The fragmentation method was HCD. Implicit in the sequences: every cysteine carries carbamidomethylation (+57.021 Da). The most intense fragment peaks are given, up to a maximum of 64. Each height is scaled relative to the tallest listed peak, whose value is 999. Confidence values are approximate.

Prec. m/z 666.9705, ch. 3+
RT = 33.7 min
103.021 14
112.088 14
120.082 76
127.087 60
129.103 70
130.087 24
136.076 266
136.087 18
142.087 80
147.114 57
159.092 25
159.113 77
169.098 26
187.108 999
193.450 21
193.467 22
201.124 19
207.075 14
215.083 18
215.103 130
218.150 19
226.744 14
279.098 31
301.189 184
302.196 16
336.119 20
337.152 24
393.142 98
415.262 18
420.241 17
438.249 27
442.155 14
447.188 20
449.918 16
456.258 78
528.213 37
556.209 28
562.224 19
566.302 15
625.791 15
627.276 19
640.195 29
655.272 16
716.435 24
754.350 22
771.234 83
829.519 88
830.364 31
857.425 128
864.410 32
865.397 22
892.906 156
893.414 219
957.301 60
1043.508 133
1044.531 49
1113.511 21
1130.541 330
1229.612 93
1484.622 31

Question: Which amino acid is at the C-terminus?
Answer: Lysine, K.

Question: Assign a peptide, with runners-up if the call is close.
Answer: DVGGYN[+0.9840]YVSWYQQHPGK [confident]

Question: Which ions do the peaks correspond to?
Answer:
147.114 → y1 +K
301.189 → y3 +PG
438.249 → y4 +H
566.302 → y5 +Q
857.425 → y7 +YQ
1043.508 → y8 +W
1130.541 → y9 +S
1229.612 → y10 +V
754.350 → y12++ +N[+0.9840]Y
864.410 → y14++ +GY
892.906 → y15++ +G
215.103 → b2 +DV
129.103 → y1-H2O
130.087 → y1-NH3
1113.511 → y9-NH3
187.108 → a2
279.098 → internal YN[+0.9840]
336.119 → internal GYN[+0.9840]
393.142 → internal GGYN[+0.9840]
136.076 → imm(Y)
159.092 → imm(W)
893.414 → y15++ isotope

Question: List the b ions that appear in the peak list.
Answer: b2.

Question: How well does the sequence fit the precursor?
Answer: Theory gives m/z 666.9709; the error is then -0.6 ppm.

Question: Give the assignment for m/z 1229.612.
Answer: Ion y10 is the peak at m/z 1229.612: the last 10 residues (VSWYQQHPGK), charge 1+.

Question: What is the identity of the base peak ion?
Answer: The ion a2 gives the peak at m/z 187.108; it corresponds to the first 2 residues (DV), charge 1+, minus CO.